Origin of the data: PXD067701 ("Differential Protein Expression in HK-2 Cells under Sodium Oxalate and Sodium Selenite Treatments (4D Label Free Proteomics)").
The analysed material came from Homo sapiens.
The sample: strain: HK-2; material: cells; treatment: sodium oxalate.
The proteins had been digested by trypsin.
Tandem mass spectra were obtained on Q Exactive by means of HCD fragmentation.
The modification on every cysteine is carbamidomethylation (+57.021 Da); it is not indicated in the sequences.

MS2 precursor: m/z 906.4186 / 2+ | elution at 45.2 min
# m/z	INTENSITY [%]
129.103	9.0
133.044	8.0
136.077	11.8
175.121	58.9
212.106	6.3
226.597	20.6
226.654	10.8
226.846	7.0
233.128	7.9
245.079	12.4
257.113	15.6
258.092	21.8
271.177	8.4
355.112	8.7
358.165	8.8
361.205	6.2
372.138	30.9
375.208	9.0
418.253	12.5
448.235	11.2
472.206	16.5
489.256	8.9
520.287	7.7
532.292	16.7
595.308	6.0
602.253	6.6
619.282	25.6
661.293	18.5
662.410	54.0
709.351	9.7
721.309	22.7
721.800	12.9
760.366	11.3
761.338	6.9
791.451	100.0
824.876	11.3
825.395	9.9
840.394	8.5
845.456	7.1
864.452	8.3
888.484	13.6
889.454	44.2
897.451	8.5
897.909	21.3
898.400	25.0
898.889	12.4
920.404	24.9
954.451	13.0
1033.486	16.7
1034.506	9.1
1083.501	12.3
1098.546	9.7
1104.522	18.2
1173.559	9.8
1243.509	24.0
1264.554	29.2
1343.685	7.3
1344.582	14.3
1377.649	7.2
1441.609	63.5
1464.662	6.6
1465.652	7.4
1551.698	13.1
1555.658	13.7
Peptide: YPSSLCALCVGDEQGR
Estimated confidence: 99%
Modified residues: only the fixed ones
Elemental formula: C74H118N22O27S2
Calculated mass: 1810.7978 Da
Matched intensity: 26%
Bonds covered: 12 of 15
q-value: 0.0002
From protein: Melanotransferrin (MELTF, P08582)
Neutral mass: 1810.823 Da
Specificity: one end was not made by the enzyme
Residues whose order the peaks leave open: G11-D12, E13-G15
Assignments: 175.121 y1, 489.256 y4, 661.293 y6, 760.366 y7, 920.404 y8, 1033.486 y9, 1104.522 y10, 1264.554 y11, 1377.649 y12, 1464.662 y13, 1551.698 y14, 824.876 y15 2+, 761.338 b7-H2O, 233.128 a2, 897.909 prec-NH3 2+, 133.044 immonium C(cam), 136.077 immonium Y